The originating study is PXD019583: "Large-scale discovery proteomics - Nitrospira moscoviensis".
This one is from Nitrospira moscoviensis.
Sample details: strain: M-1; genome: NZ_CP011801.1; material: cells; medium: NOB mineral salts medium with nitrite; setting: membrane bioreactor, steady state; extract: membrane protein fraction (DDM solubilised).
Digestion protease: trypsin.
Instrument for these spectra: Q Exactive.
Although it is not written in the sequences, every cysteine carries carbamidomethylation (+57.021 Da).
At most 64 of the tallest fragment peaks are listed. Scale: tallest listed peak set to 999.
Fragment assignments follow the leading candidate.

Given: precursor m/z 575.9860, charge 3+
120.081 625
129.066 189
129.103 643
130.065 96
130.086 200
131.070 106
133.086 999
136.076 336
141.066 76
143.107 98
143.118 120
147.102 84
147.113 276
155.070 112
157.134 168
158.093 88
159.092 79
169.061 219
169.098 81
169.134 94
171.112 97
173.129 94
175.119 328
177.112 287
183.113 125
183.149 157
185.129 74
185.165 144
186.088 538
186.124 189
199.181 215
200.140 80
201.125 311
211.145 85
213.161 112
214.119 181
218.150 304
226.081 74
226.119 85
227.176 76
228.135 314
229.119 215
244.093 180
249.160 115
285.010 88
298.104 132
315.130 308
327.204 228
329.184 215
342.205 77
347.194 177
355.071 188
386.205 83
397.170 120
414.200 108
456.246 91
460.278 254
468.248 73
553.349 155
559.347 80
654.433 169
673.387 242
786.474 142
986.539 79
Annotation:
147.113: y1 +K
218.150: y2 +A
347.194: y3 +E
460.278: y4 +I
559.347: y5 +V
673.387: y6 +N
786.474: y7 +L
186.088: b2 +GQ
315.130: b3 +E
414.200: b4 +V
129.103: y1-H2O
130.086: y1-NH3
200.140: y2-H2O
201.125: y2-NH3
329.184: y3-H2O
169.061: b2-NH3
298.104: b3-NH3
397.170: b4-NH3
158.093: a2
386.205: a4
327.204: int. VLN
342.205: int. VIE
456.246: int. QEVV
Interpretation: GQEVVLNEALNVIEAK
How sure: 0.99
Mods: none
Backbone bonds with an ion: 10 of 15
Protein match: Proteasome-associated ATPase (arc, A0A0K2GG68)
Measured neutral mass: 1724.936 Da